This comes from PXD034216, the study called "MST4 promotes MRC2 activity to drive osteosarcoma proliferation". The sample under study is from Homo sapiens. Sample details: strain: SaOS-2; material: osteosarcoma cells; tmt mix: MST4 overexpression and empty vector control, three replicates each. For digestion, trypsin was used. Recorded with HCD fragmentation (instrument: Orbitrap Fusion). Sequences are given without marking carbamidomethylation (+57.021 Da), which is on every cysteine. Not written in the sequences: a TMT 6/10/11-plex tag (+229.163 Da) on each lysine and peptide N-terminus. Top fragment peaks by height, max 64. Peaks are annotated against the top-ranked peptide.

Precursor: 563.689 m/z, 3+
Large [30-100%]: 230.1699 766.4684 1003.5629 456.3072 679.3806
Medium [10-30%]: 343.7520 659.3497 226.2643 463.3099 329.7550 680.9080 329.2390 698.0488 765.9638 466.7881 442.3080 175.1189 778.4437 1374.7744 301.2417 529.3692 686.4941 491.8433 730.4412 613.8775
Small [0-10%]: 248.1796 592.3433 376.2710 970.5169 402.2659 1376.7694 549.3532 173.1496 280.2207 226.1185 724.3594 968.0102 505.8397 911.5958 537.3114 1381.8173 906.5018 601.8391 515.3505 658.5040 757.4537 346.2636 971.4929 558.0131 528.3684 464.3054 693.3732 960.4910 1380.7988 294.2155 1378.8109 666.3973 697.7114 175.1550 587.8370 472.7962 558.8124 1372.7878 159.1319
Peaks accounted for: y1 +K at 376.2710, y2 +S at 463.3099, y3 +E at 592.3433, y4 +S at 679.3806, y5 +V at 778.4437, y6 +Q at 906.5018, y7 +P at 1003.5629, y8²⁺ +K at 680.9080, b1 +V at 329.2390, b2 +K at 686.4941, b2²⁺ at 343.7520, b4 +PQ at 911.5958, b4²⁺ at 456.3072, b5²⁺ +V at 505.8397, b6²⁺ +S at 549.3532, b7²⁺ +E at 613.8775, a1 at 301.2417, a2 at 658.5040, precursor-NH3³⁺ at 558.0131, tag ion at 230.1699
Rank 1: VKPQVSESK 99%
Molecular formula: C67[13C]12H136N15[15N]3O21
Theoretical neutral mass: 1688.0441 Da
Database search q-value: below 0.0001
Source protein: Acyl-coenzyme A thioesterase 8 (ACOT8, O14734)
Protein positions: 310-318